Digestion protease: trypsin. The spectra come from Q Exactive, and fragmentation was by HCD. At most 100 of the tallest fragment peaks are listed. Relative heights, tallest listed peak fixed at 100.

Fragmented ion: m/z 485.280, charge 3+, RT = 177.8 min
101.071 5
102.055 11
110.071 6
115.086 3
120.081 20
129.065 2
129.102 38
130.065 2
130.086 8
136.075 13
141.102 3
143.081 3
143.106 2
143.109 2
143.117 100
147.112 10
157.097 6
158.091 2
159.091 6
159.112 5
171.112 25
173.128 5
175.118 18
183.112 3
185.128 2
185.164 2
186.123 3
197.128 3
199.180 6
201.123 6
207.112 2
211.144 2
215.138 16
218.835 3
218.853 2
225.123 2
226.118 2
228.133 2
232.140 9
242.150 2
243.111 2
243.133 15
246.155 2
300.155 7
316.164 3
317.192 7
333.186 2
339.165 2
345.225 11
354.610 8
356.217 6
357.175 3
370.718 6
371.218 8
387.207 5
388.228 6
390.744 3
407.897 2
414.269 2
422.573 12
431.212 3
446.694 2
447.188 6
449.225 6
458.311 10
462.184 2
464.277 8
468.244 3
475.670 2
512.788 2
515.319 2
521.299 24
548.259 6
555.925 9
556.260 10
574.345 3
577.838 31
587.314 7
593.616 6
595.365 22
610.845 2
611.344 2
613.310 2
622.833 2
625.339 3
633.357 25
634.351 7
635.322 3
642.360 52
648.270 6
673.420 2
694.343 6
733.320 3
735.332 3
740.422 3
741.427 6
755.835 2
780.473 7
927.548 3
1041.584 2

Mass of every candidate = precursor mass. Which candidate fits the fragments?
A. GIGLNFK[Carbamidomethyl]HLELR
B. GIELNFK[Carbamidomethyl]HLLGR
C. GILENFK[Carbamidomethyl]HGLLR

B = GIELNFK[Carbamidomethyl]HLLGR. Matched fragment ions of the b and y series: 4 for A, 15 for B and 11 for C.

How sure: 0.90
Fragment ions: 175.118 -> y1, 232.140 -> y2, 345.225 -> y3, 458.311 -> y4, 595.365 -> y5, 780.473 -> y6, 390.744 -> y6^2, 927.548 -> y7, 464.277 -> y7^2, 1041.584 -> y8, 521.299 -> y8^2, 577.838 -> y9^2, 642.360 -> y10^2, 171.112 -> b2, 300.155 -> b3, 158.091 -> y1-NH3, 512.788 -> y8-NH3^2, 633.357 -> y10-H2O^2, 143.117 -> a2, 215.138 -> int(IE-CO), 225.123 -> int(IE-H2O), 228.133 -> int(LN), 243.133 -> int(IE), 339.165 -> int(ELN-H2O), 356.217 -> int(IEL), 357.175 -> int(ELN), 102.055 -> imm(E), 110.071 -> imm(H), 120.081 -> imm(F)